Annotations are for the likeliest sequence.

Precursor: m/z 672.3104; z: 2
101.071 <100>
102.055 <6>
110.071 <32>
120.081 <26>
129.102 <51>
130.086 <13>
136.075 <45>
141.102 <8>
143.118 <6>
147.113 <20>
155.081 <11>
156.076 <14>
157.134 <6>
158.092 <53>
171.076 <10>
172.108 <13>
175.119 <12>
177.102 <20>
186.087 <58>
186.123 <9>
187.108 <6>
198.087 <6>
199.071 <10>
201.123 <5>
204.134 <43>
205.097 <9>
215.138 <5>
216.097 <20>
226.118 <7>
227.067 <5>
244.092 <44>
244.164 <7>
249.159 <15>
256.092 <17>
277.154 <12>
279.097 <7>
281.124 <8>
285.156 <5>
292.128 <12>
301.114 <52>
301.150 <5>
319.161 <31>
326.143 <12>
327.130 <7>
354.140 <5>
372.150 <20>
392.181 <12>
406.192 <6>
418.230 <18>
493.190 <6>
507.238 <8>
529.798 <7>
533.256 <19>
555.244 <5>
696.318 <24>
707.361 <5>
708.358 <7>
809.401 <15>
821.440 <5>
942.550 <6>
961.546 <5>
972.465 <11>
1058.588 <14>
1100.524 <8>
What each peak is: y1 147.113; y2 204.134; y3 319.161; y4 418.230; y5 533.256; y6 696.318; y7 809.401; y8 972.465; y10 1100.524; b2 244.092; b3 301.114; b4 372.150; y1-H2O 129.102; y1-NH3 130.086; y2-H2O 186.123; y2-NH3 187.108; y3-H2O 301.150; b4-H2O 354.140; a1 101.071; a2 216.097; int(YL-CO) 249.159; int(YL) 277.154; int(YD) 279.097; int(GAY) 292.128; int(LYD) 392.181; int(YDVD) 493.190; int(YLYD) 555.244; Y immonium 136.075
Match: (cam)-ADGAYLYDVDGK
How sure: 70%
Observed mass: 1342.606 Da

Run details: Sample source (organism): Escherichia coli. Protease for the digest: trypsin. MS instrument: Q Exactive | fragmentation: HCD.